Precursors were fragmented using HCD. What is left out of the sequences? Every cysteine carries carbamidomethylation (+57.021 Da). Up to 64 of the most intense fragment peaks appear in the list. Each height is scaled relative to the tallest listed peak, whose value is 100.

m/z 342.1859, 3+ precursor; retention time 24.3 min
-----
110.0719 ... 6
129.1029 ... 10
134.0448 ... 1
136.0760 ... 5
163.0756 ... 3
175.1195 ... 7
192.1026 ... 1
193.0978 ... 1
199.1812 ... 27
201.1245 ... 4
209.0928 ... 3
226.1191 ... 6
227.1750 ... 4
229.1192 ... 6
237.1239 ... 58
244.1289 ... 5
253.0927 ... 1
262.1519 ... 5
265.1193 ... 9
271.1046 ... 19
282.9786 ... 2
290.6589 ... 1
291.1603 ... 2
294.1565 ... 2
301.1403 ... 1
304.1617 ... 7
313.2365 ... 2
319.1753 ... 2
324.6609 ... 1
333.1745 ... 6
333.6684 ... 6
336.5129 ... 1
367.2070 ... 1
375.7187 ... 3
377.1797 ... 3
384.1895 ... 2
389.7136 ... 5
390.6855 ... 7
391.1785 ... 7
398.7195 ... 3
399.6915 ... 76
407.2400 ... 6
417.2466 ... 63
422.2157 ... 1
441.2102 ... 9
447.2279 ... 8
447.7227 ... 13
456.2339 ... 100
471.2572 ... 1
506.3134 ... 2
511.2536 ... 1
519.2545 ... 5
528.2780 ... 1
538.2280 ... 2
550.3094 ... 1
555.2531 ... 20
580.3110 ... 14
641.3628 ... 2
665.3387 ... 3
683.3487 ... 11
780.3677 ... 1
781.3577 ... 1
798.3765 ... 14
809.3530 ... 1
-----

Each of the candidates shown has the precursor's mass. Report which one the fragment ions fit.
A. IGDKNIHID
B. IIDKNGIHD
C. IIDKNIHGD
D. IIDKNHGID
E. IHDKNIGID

B = IIDKNGIHD. Matching b and y ions: 6 for A, 11 for B, 8 for C, 9 for D and 3 for E.

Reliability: 99%
Fragment assignments:
110.0719 imm(H)
134.0448 y1
199.1812 a2
201.1245 internal ID-CO
227.1750 b2
229.1192 internal ID
244.1289 internal DK
253.0927 y2-H2O
271.1046 y2
333.1745 y6-H2O(2+)
333.6684 y6-NH3(2+)
336.5129 p-NH3(3+)
384.1895 y3
390.6855 y7-H2O(2+)
391.1785 y7-NH3(2+)
399.6915 y7(2+)
422.2157 internal NGIH
441.2102 y4
447.2279 y8-H2O(2+)
447.7227 y8-NH3(2+)
456.2339 y8(2+)
471.2572 internal IDKN
538.2280 y5-NH3
555.2531 y5
641.3628 b6
665.3387 y6-H2O
683.3487 y6
780.3677 y7-H2O
798.3765 y7